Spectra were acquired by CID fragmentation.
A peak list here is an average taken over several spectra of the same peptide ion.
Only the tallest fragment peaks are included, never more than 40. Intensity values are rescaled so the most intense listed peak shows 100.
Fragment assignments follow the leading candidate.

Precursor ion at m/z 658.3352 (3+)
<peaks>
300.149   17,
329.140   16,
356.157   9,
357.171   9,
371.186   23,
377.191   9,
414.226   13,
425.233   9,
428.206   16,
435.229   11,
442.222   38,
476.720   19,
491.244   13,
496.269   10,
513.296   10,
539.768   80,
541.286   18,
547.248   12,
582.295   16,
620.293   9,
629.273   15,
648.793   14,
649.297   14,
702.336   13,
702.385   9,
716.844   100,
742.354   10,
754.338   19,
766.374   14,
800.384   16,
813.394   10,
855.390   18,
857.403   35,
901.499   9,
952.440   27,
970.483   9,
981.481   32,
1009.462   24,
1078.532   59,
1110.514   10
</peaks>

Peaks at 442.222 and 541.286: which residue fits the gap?
Subtraction gives 99.064, which matches the residue mass of valine (V) (99.068).

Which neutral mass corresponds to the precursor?
Multiplying (m/z − 1.00728) by 3 gives a neutral mass of 1971.984 Da.

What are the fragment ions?
y3 at 377.19, y5 at 629.27, y6 at 742.35, y7 at 813.39, y9 at 981.48, y9(2+) at 491.24, y10 at 1078.53, y10(2+) at 539.77, y14(2+) at 716.84, y15(2+) at 766.37, b3 at 300.15, b4 at 371.19, b5 at 442.22, b6 at 541.29, a5 at 414.23, a6 at 513.30, internal DAAV at 357.17

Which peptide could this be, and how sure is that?
- ALDAAVPAGEPPAALHDAMR | secure, 99%

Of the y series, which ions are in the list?
y3, y5, y6, y7, y9, y10, y14 and y15.

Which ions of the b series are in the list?
b3, b4, b5 and b6.

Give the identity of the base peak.
The annotation at m/z 716.844 is y14(2+), which stands for the last 14 residues (PAGEPPAALHDAMR), charge 2+.

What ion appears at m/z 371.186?
m/z 371.186 is b4: the first 4 residues (ALDA), charge 1+.